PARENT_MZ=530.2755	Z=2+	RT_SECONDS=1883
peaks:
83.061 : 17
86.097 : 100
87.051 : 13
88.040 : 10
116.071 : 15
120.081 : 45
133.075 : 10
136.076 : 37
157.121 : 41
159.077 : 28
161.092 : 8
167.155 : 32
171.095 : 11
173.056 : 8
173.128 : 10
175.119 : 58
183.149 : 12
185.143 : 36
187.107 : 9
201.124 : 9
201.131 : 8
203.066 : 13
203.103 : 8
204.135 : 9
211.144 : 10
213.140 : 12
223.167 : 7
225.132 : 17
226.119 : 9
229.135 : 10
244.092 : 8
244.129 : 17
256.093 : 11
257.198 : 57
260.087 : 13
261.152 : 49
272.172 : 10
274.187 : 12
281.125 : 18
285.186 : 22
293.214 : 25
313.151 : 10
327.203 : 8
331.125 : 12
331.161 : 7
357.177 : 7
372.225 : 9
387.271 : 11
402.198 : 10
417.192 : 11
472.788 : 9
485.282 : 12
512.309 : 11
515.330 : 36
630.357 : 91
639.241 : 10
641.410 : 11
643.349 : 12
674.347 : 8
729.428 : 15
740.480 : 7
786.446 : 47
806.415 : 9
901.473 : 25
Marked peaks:
y1 +R: 175.119
y2 +V: 274.187
y3 +L: 387.271
y4 +Q: 515.330
y5 +D: 630.357
y6 +V: 729.428
y7 +G: 786.446
y8 +D: 901.473
b2 +AS: 159.077
b4 +DG: 331.125
b3-H2O: 256.093
int(SDG): 260.087
int(DQL): 357.177
imm. L/I: 86.097
imm. D: 88.040
Sequence: ASDGVDQLVR (99%)
Formula: C43H74N14O17
Theoretical neutral mass: 1058.5356 Da
Share of listed intensity explained: 38%
Bond coverage: 8 of 9
From protein: Large ribosomal subunit protein uL22c (LOC112285439, A0A2K1K7H4)
Position in protein: 95-104
Observed mass: 1058.536 Da
Stretches of unproven order: A1-S2

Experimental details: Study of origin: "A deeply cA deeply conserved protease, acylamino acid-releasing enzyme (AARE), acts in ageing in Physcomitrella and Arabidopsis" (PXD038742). The sample: organism: Physcomitrella patens. Enzymatic digestion was performed using trypsin. The mass spectrometer was Q Exactive.